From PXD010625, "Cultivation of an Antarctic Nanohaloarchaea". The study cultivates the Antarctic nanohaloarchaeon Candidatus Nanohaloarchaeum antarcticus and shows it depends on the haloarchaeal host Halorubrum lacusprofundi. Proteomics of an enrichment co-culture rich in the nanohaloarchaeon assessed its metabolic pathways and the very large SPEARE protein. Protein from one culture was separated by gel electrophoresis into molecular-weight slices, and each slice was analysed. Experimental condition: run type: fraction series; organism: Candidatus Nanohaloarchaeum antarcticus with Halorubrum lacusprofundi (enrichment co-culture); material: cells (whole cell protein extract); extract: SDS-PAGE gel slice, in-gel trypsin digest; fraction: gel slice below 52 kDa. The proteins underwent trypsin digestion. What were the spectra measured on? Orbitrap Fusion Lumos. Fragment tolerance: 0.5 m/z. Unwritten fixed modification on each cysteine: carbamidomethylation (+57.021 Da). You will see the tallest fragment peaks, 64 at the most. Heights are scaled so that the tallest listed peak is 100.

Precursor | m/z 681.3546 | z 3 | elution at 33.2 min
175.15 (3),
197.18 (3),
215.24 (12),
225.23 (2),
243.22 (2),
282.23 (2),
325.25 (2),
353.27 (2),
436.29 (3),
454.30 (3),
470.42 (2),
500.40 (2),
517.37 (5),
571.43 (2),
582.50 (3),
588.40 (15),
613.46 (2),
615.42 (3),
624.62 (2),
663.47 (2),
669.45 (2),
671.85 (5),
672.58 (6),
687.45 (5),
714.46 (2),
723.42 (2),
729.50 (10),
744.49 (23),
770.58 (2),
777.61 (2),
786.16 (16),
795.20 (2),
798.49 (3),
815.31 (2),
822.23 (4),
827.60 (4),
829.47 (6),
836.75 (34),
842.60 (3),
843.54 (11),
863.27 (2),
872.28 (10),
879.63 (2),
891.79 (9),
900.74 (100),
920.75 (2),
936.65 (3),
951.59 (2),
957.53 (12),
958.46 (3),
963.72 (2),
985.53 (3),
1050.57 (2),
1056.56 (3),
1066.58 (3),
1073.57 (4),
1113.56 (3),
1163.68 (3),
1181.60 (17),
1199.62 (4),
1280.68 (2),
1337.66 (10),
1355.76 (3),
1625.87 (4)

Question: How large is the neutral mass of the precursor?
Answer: With 1.00728 as the proton mass, (m/z − 1.00728) × 3 = 2041.042 Da.

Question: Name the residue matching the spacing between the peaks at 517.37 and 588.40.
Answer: Delta = 71.03; match: alanine (A) (residue mass 71.04).

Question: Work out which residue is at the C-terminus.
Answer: It is arginine (R).

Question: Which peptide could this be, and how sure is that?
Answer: EIGATIDRIDDVGVANLDR - confident

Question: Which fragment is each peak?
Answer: 175.15 y1, 215.24 a2, 225.23 b2-H2O, 243.22 b2, 282.23 b3-H2O, 353.27 b4-H2O, 454.30 b5-H2O, 500.40 y4-NH3, 517.37 y4, 588.40 y5, 671.85 y12++, 687.45 y6, 729.50 y13++, 744.49 y7, 786.16 y14++, 827.60 y15-H2O++, 836.75 y15++, 843.54 y8, 872.28 y16++, 891.79 y17-H2O++, 900.74 y17++, 951.59 b9-H2O, 1066.58 b10-H2O, 1073.57 y10, 1181.60 b11-H2O, 1199.62 b11, 1280.68 b12-H2O, 1337.66 b13-H2O, 1355.76 b13

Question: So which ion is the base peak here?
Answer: The peak at m/z 900.74 comes from y17++, that is, the last 17 residues (GATIDRIDDVGVANLDR), charge 2+.

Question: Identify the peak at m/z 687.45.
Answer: It is y6 at m/z 687.45: the last 6 residues (VANLDR), charge 1+.

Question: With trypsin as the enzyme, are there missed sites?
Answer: The enzyme failed to cut after R8, giving a count of 1.

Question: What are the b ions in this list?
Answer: b2, b11 and b13.